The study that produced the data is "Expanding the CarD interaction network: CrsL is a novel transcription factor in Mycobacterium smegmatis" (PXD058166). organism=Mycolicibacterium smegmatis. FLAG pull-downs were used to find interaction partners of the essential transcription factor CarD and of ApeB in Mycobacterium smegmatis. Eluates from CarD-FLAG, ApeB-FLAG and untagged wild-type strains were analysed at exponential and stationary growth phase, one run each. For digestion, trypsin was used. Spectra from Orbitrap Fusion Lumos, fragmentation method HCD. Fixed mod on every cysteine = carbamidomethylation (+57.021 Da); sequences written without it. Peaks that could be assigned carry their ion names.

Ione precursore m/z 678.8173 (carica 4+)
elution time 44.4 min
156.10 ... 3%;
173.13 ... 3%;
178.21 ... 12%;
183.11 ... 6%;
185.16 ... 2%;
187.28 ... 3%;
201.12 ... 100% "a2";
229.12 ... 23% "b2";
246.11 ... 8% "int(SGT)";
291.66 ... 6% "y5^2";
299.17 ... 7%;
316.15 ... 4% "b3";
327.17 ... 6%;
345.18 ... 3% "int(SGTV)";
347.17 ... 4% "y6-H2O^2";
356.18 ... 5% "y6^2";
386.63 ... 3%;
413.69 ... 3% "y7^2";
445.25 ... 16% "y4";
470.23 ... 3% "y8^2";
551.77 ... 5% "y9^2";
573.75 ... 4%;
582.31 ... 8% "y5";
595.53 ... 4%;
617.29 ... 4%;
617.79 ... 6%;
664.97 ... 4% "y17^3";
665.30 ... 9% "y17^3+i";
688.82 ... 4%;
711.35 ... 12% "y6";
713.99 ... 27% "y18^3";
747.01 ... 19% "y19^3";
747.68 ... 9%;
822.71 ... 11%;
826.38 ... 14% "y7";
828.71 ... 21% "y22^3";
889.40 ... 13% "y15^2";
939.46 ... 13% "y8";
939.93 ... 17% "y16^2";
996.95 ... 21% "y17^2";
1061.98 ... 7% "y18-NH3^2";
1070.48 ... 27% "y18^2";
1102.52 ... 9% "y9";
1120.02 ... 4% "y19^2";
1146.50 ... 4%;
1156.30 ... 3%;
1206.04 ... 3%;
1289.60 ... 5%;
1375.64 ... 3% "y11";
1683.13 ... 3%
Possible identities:
1) DLSGTVFNTGGCKSWYLDEHGVNR | 99%
PTMs: only the fixed ones
Mass error: +0.1 ppm
Intensity explained: 79%
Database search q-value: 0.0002
Residues the ladder does not order: D1-L2, G4-T5, G10-K13, S14-W15, G21-R24